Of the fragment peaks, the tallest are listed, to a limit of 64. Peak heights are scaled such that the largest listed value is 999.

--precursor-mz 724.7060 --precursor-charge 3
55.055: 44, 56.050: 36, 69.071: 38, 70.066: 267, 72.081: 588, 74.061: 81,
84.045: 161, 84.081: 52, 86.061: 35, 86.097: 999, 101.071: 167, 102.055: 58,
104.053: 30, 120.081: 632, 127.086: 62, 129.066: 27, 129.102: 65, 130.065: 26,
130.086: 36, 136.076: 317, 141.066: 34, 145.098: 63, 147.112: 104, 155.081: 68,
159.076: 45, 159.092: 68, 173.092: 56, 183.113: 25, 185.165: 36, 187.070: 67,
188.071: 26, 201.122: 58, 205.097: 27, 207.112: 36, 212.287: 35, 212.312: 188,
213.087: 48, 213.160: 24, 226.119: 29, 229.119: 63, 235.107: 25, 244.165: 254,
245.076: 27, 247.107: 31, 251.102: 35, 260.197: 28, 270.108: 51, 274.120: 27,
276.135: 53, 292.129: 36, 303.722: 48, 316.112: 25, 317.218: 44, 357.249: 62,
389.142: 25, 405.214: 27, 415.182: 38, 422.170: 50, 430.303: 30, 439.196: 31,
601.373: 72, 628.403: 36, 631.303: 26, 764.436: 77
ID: QYFLDSFQVGPDFSAILPK 90%
Modified residues: none
Chemical formula: C104H150N22O29
Monoisotopic mass: 2171.0939 Da
Precursor error: +1.0 ppm
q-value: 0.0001
What each peak is: 86.097: Imm-L/I, 120.081: Imm-F, 72.081: Imm-V, 136.076: Imm-Y, 70.066: Imm-P, 244.165: y2, 101.071: a1, 84.045: Imm-Q-NH3, 147.112: y1, 74.061: y1++, 155.081: internal GP, 129.102: y1-H2O, 229.119: internal LD, 127.086: internal GP-CO, 357.249: y3, 201.122: internal LD-CO, 276.135: internal FQ, 84.081: Imm-K-NH3, 270.108: internal GPD, 422.170: b3-NH3, 213.087: internal PD, 159.076: internal SA, 292.129: b2, 628.403: y6, 207.112: internal SF-CO, 130.086: y1-NH3, 141.066: internal SA-H2O, 439.196: b3, 274.120: b2-H2O, 235.107: internal SF

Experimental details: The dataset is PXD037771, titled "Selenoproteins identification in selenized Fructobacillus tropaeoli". The sample was obtained from Fructobacillus tropaeoli. Sample conditions: strain: CRL 2034; material: cell-free extract; medium: MRSf; time: 24 h growth; extract: size-exclusion chromatography selenium peak fraction, trypsin digest. The peptides result from digestion with trypsin. Mass spectrometer: Q Exactive HF. Fragmentation method: HCD.